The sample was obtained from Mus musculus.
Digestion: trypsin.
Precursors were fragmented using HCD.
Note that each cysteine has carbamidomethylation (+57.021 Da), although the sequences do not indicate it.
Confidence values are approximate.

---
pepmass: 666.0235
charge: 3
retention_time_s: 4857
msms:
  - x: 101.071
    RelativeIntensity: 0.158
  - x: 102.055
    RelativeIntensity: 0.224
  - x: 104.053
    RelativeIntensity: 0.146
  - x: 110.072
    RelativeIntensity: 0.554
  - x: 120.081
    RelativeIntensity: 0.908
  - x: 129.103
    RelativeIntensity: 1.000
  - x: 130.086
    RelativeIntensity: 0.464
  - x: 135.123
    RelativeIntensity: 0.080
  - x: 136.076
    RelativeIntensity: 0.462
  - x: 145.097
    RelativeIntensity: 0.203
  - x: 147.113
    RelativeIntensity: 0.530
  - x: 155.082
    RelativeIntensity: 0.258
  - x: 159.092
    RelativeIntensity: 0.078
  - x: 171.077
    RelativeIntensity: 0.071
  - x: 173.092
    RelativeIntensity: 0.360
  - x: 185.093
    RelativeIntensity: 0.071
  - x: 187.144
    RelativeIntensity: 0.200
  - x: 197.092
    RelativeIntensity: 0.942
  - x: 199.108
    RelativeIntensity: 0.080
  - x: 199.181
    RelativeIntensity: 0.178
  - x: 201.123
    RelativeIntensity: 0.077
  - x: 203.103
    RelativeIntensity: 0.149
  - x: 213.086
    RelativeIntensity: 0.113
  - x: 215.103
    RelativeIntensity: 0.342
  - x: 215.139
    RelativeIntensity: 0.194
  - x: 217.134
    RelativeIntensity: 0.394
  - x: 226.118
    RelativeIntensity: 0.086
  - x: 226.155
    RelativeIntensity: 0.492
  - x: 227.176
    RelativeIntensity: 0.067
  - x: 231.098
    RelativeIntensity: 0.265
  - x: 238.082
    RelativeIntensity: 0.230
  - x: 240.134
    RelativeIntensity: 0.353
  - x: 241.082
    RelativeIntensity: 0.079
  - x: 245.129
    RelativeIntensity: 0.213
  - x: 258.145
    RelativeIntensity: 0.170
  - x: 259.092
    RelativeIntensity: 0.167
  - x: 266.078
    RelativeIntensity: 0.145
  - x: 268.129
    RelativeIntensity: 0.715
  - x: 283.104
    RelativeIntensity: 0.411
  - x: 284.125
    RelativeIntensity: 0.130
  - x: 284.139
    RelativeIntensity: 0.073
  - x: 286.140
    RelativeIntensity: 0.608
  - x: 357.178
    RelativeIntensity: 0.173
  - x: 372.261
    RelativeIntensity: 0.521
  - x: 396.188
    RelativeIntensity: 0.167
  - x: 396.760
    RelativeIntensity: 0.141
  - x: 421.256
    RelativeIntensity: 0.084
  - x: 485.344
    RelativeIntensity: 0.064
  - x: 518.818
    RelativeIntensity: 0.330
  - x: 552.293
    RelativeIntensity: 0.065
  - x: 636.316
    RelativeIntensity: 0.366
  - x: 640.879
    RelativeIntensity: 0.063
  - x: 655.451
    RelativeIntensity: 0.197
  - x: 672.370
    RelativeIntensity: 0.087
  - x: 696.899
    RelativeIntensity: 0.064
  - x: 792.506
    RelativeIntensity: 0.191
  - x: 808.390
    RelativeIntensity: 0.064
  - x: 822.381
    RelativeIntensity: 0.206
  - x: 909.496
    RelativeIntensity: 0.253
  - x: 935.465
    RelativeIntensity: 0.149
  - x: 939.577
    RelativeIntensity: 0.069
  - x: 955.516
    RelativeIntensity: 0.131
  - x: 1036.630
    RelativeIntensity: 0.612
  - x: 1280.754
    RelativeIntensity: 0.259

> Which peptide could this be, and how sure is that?
(ac)-ATAATEEPFPFHGLLPKK
Assignment confidence: 0.99

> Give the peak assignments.
147.113 y1
372.261 y3
485.344 y4
655.451 y6
792.506 y7
396.760 y7(2+)
939.577 y8
1036.630 y9
518.818 y9(2+)
1280.754 y11
640.879 y11(2+)
215.103 b2
286.140 b3
357.178 b4
129.103 y1-18
130.086 y1-17
197.092 b2-18
268.129 b3-18
258.145 a3
145.097 int. TA-28
155.082 int. TA-18
173.092 int. TA
199.181 int. LL-28
203.103 int. TE-28
213.086 int. TE-18
217.134 int. PF-28
226.155 int. PK
227.176 int. LL
231.098 int. TE
241.082 int. EE-18
245.129 int. PF
259.092 int. EE
421.256 int. HGLL
552.293 int. PFHGL
102.055 E immonium
110.072 H immonium
120.081 F immonium

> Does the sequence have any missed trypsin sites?
1 skipped, after K17.

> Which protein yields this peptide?
Tripeptidyl-peptidase 2 (Tpp2, Q64514), residues 2 to 19 (shared; other genes: 2).

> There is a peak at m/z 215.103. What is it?
mz=215.103; ion=b2; description=the first 2 residues (AT), charge 1+

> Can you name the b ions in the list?
b2, b3 and b4.